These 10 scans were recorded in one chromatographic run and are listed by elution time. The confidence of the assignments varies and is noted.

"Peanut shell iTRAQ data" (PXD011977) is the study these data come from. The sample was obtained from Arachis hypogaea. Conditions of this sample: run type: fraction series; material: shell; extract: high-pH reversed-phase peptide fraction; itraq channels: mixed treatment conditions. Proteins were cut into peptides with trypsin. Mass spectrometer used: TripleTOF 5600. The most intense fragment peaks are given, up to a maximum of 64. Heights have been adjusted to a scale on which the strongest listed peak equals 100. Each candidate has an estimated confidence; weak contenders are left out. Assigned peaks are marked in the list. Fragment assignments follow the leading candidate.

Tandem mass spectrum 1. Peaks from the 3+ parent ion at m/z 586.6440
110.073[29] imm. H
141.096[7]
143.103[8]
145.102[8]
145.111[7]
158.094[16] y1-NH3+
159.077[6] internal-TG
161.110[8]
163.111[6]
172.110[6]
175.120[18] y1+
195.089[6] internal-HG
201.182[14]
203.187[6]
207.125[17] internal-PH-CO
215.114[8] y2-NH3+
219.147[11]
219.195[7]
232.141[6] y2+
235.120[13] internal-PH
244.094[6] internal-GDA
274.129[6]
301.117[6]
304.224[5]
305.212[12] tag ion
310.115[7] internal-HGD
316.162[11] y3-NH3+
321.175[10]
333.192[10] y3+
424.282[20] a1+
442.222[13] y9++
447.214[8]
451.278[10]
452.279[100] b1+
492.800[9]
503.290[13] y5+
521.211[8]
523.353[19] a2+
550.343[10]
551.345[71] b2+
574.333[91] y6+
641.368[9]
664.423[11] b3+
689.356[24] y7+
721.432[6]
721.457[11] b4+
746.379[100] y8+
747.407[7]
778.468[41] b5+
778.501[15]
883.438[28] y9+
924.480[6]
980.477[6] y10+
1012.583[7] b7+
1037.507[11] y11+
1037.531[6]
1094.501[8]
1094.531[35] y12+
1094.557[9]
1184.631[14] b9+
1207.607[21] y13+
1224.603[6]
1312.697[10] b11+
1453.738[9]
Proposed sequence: [iTRAQ8plex]-FVIGGPHGDAGLTGR
Confidence: very high
Calculated mass: 1756.9527 Da; Share of listed intensity explained: 77%; Bonds covered: 14 of 14

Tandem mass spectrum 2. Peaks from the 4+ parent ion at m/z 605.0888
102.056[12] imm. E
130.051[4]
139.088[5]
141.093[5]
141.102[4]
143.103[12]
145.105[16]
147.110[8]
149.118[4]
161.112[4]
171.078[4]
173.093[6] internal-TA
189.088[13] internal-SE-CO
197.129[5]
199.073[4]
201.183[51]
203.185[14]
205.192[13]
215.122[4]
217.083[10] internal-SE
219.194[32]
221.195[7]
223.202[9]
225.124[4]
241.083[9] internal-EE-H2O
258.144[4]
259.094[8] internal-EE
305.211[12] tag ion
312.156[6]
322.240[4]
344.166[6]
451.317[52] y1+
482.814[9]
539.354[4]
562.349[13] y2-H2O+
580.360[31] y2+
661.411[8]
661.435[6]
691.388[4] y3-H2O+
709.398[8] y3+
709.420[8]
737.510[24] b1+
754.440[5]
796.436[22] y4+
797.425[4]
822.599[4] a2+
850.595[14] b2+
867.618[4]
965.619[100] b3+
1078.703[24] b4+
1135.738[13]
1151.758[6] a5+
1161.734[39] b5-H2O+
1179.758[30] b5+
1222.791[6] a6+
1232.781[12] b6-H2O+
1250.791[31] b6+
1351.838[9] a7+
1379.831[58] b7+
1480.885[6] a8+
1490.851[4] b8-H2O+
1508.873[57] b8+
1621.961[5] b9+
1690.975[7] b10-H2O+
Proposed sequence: [iTRAQ8plex]-K[iTRAQ8plex]LDLTAEELSEEK[iTRAQ8plex]
Confidence: very high
Calculated mass: 2416.3829 Da; Share of listed intensity explained: 69%; Bonds covered: 12 of 12

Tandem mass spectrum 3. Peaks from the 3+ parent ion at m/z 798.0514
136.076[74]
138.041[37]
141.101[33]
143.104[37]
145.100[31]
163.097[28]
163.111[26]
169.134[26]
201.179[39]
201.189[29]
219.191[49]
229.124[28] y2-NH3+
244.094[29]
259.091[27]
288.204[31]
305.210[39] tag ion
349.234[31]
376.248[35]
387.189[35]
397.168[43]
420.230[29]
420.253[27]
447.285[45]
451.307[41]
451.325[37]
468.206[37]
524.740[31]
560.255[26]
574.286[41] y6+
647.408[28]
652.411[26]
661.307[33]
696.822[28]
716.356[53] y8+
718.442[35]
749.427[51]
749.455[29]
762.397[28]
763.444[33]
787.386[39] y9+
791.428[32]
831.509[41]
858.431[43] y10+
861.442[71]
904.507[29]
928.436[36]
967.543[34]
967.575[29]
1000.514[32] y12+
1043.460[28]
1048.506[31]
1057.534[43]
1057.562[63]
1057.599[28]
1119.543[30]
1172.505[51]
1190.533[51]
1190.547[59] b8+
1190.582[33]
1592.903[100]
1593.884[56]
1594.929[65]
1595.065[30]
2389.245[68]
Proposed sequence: [iTRAQ8plex]-QQQEDDAAMAAAAAAAAAEGAR
Confidence: high
Calculated mass: 2391.1392 Da; Share of listed intensity explained: 13%; Bonds covered: 6 of 21

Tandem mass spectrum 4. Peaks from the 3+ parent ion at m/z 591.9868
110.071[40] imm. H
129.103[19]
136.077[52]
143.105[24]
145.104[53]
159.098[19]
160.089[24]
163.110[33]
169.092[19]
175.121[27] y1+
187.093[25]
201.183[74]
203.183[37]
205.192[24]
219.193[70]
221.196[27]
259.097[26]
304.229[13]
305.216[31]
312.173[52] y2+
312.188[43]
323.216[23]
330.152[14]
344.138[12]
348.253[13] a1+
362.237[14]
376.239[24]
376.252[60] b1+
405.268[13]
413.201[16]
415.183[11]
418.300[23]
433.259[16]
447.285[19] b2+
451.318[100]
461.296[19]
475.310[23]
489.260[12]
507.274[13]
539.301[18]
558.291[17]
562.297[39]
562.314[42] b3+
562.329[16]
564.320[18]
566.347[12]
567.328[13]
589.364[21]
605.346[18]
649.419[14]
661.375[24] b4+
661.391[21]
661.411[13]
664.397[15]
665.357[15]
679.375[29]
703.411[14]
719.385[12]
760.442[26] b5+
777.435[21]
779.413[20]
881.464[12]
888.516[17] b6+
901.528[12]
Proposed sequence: [iTRAQ8plex]-AADVVQLSIFNHR
Confidence: moderate

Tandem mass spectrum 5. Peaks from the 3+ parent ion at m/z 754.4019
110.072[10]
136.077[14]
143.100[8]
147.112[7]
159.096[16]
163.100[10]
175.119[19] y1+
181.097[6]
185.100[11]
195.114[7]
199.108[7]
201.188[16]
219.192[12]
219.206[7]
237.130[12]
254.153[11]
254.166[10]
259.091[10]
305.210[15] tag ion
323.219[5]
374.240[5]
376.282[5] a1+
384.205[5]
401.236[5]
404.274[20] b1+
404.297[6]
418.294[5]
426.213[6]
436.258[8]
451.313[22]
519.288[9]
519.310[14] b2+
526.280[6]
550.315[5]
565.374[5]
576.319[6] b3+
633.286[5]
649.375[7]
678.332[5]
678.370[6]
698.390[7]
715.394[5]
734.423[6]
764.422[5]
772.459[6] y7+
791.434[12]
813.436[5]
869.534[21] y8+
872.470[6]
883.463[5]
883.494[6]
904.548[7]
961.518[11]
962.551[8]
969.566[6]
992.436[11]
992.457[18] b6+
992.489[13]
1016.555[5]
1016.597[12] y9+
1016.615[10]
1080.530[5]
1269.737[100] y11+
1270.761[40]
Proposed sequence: [iTRAQ8plex]-VDGWDDPRFPTVQGIVR
Confidence: very high
Calculated mass: 2260.1907 Da; Share of listed intensity explained: 34%; Bonds covered: 8 of 16

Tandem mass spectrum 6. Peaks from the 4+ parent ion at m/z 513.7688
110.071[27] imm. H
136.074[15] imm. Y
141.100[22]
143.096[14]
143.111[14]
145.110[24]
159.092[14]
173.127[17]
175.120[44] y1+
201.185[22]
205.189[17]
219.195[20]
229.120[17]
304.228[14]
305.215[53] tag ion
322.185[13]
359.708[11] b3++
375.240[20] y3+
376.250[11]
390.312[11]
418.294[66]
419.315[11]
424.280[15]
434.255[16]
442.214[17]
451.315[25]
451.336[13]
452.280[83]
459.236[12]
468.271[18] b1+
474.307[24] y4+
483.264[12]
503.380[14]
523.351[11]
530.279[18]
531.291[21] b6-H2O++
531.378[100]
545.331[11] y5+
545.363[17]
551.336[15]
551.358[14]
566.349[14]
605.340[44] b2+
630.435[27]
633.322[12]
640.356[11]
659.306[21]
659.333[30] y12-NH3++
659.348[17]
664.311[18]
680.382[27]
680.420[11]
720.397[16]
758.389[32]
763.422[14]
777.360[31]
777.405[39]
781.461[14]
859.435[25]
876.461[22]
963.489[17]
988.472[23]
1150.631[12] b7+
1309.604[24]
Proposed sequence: [iTRAQ8plex]-YHLYTPAEVEAVISR
Confidence: very high
Calculated mass: 2051.0994 Da; Share of listed intensity explained: 23%; Bonds covered: 8 of 14

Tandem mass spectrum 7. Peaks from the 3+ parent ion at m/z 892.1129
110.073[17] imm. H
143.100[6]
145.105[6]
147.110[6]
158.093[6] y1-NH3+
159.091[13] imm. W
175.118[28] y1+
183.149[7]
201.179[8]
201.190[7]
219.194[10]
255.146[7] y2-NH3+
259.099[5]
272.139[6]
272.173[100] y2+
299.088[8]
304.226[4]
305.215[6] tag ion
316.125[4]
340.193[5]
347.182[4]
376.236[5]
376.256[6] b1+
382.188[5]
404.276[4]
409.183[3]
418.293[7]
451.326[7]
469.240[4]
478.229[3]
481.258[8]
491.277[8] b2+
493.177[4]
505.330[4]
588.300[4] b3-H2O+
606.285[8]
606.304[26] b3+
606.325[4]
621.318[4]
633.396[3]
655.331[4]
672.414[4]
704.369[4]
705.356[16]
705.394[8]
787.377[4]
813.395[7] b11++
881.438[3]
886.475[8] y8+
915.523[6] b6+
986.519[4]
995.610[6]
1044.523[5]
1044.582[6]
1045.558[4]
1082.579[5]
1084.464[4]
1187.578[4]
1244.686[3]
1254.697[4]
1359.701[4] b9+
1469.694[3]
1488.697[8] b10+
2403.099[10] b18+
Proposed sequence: [iTRAQ8plex]-ADDVPIEWEEHYVGTEIDPR
Confidence: very high
Calculated mass: 2673.2865 Da; Share of listed intensity explained: 52%; Bonds covered: 10 of 19

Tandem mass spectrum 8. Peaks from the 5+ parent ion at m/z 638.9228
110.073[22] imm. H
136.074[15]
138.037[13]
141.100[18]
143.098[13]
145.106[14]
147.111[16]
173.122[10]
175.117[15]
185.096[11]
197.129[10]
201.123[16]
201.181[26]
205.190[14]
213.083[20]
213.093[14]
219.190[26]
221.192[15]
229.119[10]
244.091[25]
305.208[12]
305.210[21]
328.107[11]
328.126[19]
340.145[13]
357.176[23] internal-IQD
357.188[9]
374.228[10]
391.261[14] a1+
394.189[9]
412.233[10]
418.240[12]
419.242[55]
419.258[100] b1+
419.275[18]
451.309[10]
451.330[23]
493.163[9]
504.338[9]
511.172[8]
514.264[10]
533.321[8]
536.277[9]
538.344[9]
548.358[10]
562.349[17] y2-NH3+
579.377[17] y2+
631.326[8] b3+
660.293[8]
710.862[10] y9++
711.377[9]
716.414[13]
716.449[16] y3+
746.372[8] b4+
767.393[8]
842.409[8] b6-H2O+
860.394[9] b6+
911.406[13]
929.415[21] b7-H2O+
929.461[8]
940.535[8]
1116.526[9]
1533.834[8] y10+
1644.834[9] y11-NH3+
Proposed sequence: [iTRAQ8plex]-NPDDGGSIIQDLQISTMFTHHQK[iTRAQ8plex]
Confidence: high
Calculated mass: 3189.6338 Da; Share of listed intensity explained: 30%; Bonds covered: 8 of 22

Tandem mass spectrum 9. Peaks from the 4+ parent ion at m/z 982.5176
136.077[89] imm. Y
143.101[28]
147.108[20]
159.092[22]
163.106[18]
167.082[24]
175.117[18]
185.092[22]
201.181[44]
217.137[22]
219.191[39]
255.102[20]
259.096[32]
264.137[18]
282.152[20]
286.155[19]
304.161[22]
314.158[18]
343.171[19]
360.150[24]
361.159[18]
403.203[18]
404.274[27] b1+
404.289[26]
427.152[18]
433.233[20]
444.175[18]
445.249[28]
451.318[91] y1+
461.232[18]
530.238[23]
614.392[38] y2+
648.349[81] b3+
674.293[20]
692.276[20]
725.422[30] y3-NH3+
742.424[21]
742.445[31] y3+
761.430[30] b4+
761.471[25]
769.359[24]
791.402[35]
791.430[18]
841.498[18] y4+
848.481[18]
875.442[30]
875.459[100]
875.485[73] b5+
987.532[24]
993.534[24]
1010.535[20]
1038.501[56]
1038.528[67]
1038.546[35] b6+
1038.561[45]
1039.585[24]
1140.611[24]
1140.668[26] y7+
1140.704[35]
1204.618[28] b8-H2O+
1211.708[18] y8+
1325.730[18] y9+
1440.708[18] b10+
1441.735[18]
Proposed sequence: [iTRAQ8plex]-VEDLNYPSFAVPFDTSSGIGGGSNAPTTVQYK[iTRAQ8plex]
Confidence: high
Calculated mass: 3925.9835 Da; Share of listed intensity explained: 34%; Bonds covered: 13 of 31

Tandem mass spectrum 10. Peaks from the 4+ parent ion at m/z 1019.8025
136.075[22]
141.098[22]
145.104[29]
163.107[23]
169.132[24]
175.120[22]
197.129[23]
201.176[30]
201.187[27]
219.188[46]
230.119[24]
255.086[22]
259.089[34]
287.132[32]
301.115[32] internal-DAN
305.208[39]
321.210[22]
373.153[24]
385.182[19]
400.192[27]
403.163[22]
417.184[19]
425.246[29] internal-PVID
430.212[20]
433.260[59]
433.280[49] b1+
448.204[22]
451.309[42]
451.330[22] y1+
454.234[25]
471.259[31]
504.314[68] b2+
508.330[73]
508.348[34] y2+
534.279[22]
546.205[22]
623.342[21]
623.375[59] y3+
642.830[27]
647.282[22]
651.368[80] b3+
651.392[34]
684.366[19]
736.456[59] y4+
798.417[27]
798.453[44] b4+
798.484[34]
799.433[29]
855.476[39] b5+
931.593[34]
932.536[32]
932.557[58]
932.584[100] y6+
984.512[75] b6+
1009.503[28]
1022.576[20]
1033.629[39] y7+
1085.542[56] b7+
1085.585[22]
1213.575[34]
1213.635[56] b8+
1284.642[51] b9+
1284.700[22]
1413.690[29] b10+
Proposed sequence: [iTRAQ8plex]-QAFFGETQAEGGFDANVVATANILESATPVIDGK[iTRAQ8plex]
Confidence: high
Calculated mass: 4075.1000 Da; Share of listed intensity explained: 41%; Bonds covered: 16 of 33